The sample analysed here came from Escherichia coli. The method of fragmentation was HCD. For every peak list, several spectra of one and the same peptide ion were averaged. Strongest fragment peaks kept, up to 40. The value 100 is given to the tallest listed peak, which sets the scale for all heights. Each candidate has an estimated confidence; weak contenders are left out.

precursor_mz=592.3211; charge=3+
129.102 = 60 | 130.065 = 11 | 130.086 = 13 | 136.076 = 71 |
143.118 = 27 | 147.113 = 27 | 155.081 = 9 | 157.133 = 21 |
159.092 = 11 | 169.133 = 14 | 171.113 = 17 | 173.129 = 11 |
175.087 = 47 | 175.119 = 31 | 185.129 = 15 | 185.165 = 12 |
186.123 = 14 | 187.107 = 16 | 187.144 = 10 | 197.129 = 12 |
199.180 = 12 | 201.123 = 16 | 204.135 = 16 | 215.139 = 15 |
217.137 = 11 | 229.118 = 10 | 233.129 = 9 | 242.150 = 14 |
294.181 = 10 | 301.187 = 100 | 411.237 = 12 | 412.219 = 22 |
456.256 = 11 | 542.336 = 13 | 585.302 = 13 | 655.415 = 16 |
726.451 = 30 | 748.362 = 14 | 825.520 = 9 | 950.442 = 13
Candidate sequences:
1. GKGNVEYW[+15.9949]VALIQPGK (secure, 99%)
PTMs: oxidation on W8
Molecular formula: C82H127N21O23
Monoisotopic mass: 1773.9414 Da
Bonds covered: 11 of 15
Protein match: Large ribosomal subunit protein uL16 (rplP, P0ADY7)
Protein positions: 85-100
Residues whose order the peaks leave open: G1-K2, G3-V5, I12-Q13
Fragment ions: 129.102 -> y1-H2O; 130.086 -> y1-NH3; 136.076 -> imm(Y); 143.118 -> int. VA-CO; 147.113 -> y1; 155.081 -> int. PG; 157.133 -> int. AL-CO; 159.092 -> imm(W); 171.113 -> int. VA; 185.129 -> int. AL; 186.123 -> b2; 187.107 -> y2-NH3; 201.123 -> int. VE-CO; 204.135 -> y2; 229.118 -> int. VE; 242.150 -> int. IQ; 301.187 -> y3; 411.237 -> y4-H2O; 412.219 -> y4-NH3; 456.256 -> b5; 542.336 -> y5; 585.302 -> b6; 655.415 -> y6; 726.451 -> y7; 748.362 -> b7; 825.520 -> y8; 950.442 -> b8